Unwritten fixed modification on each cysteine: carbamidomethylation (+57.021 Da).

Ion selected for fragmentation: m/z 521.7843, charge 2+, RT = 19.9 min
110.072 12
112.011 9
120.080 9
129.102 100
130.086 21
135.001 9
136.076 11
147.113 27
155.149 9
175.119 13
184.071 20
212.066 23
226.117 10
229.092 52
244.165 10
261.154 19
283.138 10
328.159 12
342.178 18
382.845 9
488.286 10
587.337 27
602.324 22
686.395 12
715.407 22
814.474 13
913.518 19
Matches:
#1 NNVINNINK [almost certain, 99%]
Elemental formula: C43H75N15O15
Precursor mass error: -2.5 ppm
Explained intensity: 64%
Backbone bonds with an ion: 6 of 8
Measured neutral mass: 1041.554 Da
Order taken from the database: N6-I7
Assigned peaks: 129.102 [y1-H2O], 130.086 [y1-NH3], 147.113 [y1], 212.066 [b2-NH3], 229.092 [b2], 261.154 [y2], 328.159 [b3], 342.178 [internal INN], 488.286 [y4], 602.324 [y5], 715.407 [y6], 814.474 [y7]

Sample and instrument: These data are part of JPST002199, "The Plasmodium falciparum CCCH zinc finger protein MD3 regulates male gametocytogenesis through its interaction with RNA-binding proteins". Experimental condition: organism: Plasmodium falciparum. The protease used was trypsin. Dissociation method: HCD.